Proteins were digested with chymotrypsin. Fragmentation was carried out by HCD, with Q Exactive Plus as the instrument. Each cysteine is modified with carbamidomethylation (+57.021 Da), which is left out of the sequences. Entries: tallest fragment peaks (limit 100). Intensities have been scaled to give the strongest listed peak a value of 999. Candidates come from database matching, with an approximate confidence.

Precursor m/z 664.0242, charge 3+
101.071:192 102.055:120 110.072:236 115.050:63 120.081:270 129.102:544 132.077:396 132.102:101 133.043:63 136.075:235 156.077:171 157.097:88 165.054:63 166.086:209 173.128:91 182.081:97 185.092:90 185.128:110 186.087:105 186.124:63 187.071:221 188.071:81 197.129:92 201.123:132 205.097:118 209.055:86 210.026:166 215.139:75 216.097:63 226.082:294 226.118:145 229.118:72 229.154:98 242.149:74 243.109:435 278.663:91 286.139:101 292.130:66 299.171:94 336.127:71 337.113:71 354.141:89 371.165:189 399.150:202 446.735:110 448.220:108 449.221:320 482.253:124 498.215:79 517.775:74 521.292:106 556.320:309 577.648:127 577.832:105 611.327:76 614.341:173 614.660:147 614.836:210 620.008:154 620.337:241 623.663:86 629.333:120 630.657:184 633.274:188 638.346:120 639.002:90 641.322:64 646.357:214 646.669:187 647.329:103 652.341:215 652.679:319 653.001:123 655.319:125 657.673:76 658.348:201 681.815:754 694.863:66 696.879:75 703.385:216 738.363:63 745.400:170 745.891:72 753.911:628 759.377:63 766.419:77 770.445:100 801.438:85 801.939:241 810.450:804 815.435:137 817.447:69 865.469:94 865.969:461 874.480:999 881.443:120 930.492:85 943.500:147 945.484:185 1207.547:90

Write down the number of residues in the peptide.
17 amino acid residues.

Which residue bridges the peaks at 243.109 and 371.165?
The match is glutamine (Q): gap 128.056, residue mass 128.059.

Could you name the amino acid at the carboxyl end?
N, that is, asparagine.

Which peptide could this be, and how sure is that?
NQQLTNHIRDTLPGLRN - almost certain

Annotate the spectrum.
y15^2+ = 874.480, y14^2+ = 810.450, y13^2+ = 753.911, y15-NH3^2+ = 865.969, b2 = 243.109, y5 = 556.320, b2-NH3 = 226.082, y14-NH3^2+ = 801.939, Imm-H = 110.072, y12^2+ = 703.385, y11^2+ = 646.357, parent-NH3^3+ = 658.348, Imm-Q = 101.071, b3 = 371.165, y13-NH3^2+ = 745.400, y9^2+ = 521.292, y10^2+ = 577.832, y7 = 770.445, y15-H2O^2+ = 865.469, y5^2+ = 278.663, b3-NH3 = 354.141, y14-H2O^2+ = 801.438, y12-NH3^2+ = 694.863, y1-H2O = 115.050

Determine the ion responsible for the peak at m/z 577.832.
The peak at m/z 577.832 belongs to y10^2+, i.e. the last 10 residues (IRDTLPGLRN), charge 2+.

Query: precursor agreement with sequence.
The calculated m/z comes out at 664.0241, for an error of +0.2 ppm.